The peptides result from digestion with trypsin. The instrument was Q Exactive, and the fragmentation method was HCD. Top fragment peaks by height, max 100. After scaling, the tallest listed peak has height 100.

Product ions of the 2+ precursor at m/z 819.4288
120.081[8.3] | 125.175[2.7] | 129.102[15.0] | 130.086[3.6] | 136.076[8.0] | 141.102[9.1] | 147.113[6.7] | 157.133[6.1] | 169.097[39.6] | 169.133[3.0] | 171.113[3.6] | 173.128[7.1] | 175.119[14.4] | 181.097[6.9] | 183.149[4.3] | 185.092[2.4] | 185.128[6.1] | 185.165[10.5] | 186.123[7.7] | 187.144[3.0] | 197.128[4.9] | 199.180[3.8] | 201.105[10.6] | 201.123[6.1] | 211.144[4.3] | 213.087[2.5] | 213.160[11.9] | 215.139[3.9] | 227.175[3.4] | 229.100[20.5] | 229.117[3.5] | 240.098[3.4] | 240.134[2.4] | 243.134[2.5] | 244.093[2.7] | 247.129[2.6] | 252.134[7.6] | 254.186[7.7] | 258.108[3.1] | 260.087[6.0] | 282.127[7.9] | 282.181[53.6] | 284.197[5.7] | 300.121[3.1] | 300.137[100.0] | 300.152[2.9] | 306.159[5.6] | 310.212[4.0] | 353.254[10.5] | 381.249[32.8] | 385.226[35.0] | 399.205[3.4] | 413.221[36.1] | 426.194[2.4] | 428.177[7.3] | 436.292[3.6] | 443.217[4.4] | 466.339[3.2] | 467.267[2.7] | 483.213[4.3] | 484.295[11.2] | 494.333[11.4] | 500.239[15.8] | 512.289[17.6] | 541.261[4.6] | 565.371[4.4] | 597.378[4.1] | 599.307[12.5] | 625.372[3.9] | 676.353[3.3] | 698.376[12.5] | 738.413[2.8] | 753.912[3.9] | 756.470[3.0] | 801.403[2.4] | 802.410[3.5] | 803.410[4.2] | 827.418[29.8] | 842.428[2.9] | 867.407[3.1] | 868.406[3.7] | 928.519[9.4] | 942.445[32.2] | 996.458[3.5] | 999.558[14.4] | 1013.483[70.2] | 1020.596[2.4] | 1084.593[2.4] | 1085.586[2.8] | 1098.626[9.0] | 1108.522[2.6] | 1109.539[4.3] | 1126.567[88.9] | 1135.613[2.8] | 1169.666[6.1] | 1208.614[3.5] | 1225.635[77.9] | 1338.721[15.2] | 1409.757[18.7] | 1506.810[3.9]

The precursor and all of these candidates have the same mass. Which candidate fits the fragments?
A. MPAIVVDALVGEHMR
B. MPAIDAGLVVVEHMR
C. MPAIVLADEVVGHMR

MPAIVLADEVVGHMR, listed as C. Counting the matched b and y ions gives 13 for A, 11 for B and 20 for C.

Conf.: near certain, 99%
Explained peaks:
mz,ion
300.137,b3
1126.567,y10
1225.635,y11
1013.483,y9
282.181,internal PAI
169.097,internal PA
413.221,b4
385.226,a4
381.249,internal PAIV
942.445,y8
827.418,y7
229.100,b2
1409.757,y13
512.289,b5
500.239,y4
1338.721,y12
175.119,y1
698.376,y6
599.307,y5
213.160,internal IV
494.333,internal PAIVL
484.295,a5
201.105,a2
185.165,internal IV-CO
141.102,internal PA-CO
282.127,b3-H2O
185.128,internal AI
201.123,internal EV-CO
157.133,internal AI-CO
284.197,internal AIV
306.159,y2
443.217,y3
565.371,internal PAIVLA
483.213,y4-NH3
1109.539,y10-NH3
597.378,a6
625.372,b6
753.912,y14++
1506.810,y14
996.458,y9-NH3
1208.614,y11-NH3
229.117,internal EV
426.194,y3-NH3
Further peaks fit a co-eluting peptide: LLDQAVAGDNIGALLR (2+, m/z 819.96): b2 227.175, y7 756.470, y9 928.519, y10 999.558, y11 1098.626, y12 1169.666